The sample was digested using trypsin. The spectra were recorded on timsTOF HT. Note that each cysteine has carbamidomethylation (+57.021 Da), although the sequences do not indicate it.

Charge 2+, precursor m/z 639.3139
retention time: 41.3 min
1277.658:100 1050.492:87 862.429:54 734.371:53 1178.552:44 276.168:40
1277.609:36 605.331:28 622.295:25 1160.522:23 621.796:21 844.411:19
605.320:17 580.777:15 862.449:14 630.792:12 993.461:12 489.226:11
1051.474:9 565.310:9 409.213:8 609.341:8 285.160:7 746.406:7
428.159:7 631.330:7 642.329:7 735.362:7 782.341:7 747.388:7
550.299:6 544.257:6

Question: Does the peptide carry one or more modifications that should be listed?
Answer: Nope.

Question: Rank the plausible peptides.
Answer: VQGMQETLDTR
How sure: 0.99

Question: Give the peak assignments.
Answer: 276.168: y2+; 285.160: b3+; 544.257: b5+; 580.777: y10-H2O++; 605.331: y5+; 734.371: y6+; 862.429: y7+; 1050.492: y9+; 1178.552: y10+

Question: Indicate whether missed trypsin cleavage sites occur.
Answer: No missed sites.